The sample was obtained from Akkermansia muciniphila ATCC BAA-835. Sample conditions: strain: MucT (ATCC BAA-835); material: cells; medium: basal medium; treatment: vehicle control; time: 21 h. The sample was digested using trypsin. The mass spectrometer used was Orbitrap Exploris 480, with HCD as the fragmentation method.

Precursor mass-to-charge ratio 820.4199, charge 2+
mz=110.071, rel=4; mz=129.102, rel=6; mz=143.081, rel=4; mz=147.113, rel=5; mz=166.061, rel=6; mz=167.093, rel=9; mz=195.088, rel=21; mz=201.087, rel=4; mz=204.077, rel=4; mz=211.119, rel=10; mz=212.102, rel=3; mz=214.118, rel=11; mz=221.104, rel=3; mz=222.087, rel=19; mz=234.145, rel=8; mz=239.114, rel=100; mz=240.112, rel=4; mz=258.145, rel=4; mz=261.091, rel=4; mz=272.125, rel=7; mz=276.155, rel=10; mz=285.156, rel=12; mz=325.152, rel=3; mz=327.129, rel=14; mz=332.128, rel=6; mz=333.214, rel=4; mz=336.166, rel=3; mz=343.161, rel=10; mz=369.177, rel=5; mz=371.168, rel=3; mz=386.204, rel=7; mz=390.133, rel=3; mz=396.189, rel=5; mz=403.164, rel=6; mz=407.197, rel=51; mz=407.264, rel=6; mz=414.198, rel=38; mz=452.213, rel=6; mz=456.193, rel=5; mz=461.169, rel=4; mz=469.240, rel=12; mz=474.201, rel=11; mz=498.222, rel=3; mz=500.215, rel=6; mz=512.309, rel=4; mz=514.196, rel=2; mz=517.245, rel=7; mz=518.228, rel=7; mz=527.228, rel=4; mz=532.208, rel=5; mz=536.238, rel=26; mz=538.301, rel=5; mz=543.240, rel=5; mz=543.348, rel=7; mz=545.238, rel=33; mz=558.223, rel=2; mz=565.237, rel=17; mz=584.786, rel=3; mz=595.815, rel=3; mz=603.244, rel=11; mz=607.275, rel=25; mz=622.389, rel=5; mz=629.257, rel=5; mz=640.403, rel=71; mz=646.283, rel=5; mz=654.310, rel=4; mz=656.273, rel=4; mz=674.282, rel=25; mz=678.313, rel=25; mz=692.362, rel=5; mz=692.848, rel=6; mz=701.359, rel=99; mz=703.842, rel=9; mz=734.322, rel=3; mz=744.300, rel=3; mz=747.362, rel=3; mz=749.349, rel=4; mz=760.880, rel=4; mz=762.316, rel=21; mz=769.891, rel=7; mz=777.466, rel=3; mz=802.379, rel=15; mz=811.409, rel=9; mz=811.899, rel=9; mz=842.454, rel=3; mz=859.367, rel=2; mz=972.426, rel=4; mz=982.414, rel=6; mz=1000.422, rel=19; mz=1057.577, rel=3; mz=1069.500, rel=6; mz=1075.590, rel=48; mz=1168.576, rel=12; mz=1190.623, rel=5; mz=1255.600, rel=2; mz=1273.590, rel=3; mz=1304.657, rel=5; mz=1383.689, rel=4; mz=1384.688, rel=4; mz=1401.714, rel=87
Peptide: THPNDPNSHPPLVSK
Est. probability: 90%
Modifications: none; Formula: C71H110N22O23; Calculated monoisotopic mass: 1638.8114 Da; Precursor error: +8.4 ppm; Cleavages seen: 11 of 14; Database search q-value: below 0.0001; Organism: Akkermansia muciniphila; Measured neutral mass: 1638.825 Da; Order taken from the database: P6-S8, P11-L12
Explained peaks: {"H immonium": 110.071, "y1-H2O": 129.102, "y1": 147.113, "a2": 211.119, "internal PN": 212.102, "b2-H2O": 221.104, "y2": 234.145, "b2": 239.114, "internal PND": 327.129, "y3": 333.214, "b3": 336.166, "internal PPLV": 407.264, "y10^2+": 538.301, "y5": 543.348, "b5": 565.237, "y11^2+": 595.815, "y6-H2O": 622.389, "y6": 640.403, "b12^2+": 654.310, "y13-H2O^2+": 692.362, "y13-NH3^2+": 692.848, "y13^2+": 701.359, "b13^2+": 703.842, "b14^2+": 747.362, "y14-H2O^2+": 760.880, "y14^2+": 769.891, "y7": 777.466, "prec-H2O^2+": 811.409, "prec-NH3^2+": 811.899, "a9": 972.426, "b9-H2O": 982.414, "b9": 1000.422, "y10-H2O": 1057.577, "y10": 1075.590, "y11": 1190.623, "y12": 1304.657, "y13-H2O": 1383.689, "y13-NH3": 1384.688, "y13": 1401.714}